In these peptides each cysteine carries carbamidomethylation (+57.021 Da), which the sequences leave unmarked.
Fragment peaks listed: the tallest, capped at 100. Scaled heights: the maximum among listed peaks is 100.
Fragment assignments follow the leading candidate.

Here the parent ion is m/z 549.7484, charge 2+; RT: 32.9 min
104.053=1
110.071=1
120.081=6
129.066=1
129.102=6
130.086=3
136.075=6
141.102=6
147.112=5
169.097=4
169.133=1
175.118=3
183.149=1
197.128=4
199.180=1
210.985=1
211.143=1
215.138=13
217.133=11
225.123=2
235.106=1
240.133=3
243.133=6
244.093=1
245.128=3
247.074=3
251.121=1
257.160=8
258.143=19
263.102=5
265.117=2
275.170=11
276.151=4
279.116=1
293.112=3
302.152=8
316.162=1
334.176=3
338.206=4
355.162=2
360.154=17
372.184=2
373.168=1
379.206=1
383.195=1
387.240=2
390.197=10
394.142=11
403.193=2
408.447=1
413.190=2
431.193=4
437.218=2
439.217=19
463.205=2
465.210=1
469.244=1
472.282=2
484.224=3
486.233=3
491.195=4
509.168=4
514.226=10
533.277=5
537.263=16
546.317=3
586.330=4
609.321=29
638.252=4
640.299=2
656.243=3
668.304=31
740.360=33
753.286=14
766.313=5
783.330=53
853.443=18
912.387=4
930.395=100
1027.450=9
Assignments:
M immonium: 104.053
F immonium: 120.081
y1-H2O: 129.102
y1-NH3: 130.086
a2: 141.102
y1: 147.112
b2: 169.097
int PF-CO: 217.133
int FD-CO: 235.106
int DQ: 244.093
int PF: 245.128
int DM: 247.074
int MF-CO: 251.121
y2-H2O: 257.160
y2-NH3: 258.143
int FD: 263.102
y2: 275.170
int MF: 279.116
b3: 316.162
int PFD: 360.154
y3-H2O: 372.184
y3-NH3: 373.168
y3: 390.197
int FDM: 394.142
a4: 403.193
b4: 431.193
int PFDM: 491.195
int DMFD: 509.168
y8++: 514.226
y4: 537.263
y5: 668.304
int PFDMFD: 753.286
y6: 783.330
y7-H2O: 912.387
y7: 930.395
y8: 1027.450
Peptide matches:
#1 APFDMFDQK	0.99
Modified residues: none
Mass error: -2.7 ppm
Residues the ladder does not order: none

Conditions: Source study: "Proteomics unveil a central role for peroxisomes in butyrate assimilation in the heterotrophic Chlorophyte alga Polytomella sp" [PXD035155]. The sample derives from Polytomella sp. SAG 198.80. The sample: strain: SAG 198.80; material: cells; medium: HBP medium with butyrate (1 gC/L); time: exponential growth phase. Digestion of the proteins employed trypsin. MS/MS acquired on Q Exactive HF.